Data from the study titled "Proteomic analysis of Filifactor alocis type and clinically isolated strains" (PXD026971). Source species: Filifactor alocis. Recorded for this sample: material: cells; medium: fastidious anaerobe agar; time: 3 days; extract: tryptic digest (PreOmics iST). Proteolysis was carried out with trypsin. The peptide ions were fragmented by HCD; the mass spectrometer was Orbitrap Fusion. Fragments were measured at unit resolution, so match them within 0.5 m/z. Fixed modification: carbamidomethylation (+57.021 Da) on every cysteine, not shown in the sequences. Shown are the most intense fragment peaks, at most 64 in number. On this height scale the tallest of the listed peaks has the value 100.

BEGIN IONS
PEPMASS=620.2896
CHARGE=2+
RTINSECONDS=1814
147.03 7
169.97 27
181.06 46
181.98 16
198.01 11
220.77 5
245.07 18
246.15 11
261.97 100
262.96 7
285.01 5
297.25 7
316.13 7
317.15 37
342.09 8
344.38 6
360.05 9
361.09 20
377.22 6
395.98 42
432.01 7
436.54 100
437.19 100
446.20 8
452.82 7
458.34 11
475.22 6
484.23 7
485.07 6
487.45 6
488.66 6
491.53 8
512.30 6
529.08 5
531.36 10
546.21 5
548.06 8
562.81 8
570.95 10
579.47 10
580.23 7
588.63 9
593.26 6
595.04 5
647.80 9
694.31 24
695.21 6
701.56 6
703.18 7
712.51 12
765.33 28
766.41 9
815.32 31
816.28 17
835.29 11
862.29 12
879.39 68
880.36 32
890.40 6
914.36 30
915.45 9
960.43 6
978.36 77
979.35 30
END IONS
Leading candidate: NM[Oxidation]VNATM[Oxidation]EGLK
How sure: almost certain
Modified residues: oxidation on M2 and oxidation on M7 | Theoretical neutral mass: 1238.5635 Da | Mass error: +0.9 ppm | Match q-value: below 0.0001 | Protein match: Small ribosomal subunit protein uS5 (rpsE, D6GQ55) | Organism: Filifactor alocis | Residues whose order the peaks leave open: N1-M2, G9-L10
What each peak is: 147.03 [y1], 245.07 [b2-NH3], 261.97 [b2], 297.25 [y5^2+], 317.15 [y3], 361.09 [b3], 446.20 [y4], 475.22 [b4], 529.08 [b5-NH3], 546.21 [b5], 593.26 [y5], 694.31 [y6], 695.21 [y6 iso1], 765.33 [y7], 766.41 [y7 iso1], 862.29 [y8-NH3], 879.39 [y8], 880.36 [y8 iso1], 960.43 [y9-H2O], 978.36 [y9], 979.35 [y9 iso1]